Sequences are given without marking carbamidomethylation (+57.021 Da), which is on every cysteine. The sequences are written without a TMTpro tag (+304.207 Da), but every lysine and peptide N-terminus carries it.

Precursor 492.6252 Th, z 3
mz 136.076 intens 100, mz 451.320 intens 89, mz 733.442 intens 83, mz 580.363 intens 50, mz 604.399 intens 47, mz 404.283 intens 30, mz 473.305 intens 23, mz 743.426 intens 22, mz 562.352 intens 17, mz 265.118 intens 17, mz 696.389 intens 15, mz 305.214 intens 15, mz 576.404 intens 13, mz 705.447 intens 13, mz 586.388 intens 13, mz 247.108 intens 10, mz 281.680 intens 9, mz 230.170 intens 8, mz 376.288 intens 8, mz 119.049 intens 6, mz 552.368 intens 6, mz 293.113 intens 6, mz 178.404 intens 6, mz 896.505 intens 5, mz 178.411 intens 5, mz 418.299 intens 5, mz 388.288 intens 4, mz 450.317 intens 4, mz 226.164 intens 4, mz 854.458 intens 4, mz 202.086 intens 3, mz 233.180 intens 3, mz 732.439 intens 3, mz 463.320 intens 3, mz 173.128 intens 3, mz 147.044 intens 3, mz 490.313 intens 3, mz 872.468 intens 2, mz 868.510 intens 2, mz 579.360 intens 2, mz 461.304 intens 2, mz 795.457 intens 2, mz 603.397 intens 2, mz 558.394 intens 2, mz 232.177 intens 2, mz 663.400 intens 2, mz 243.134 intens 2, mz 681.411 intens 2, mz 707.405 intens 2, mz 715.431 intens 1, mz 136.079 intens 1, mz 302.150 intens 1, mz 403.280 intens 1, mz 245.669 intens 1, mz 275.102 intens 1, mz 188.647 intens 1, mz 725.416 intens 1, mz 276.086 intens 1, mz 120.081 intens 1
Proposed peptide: LYDVETK
Confidence in the match: fairly high, 90%
PTMs: only the fixed ones | Monoisotopic mass: 1474.8528 Da | Intensity explained: 35% | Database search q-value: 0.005 | Protein match: SCY1-like protein 2 (SCYL2, Q6P3W7) | Protein positions: 149-155 | Species: Homo sapiens | Observed mass: 1474.854 Da | Residues whose order the peaks leave open: Y2-D3
Labelled peaks:
136.076 Y immonium
226.164 y1++
305.214 intact tag
418.299 b1
451.320 y1
552.368 y2
663.400 y3-H2O
681.411 y3
696.389 b3
795.457 b4

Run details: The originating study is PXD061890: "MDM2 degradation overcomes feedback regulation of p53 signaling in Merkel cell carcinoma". Origin (species): Homo sapiens. Protease for the digest: trypsin. Peptides were fragmented with HCD and the spectra were recorded on Orbitrap Fusion Lumos.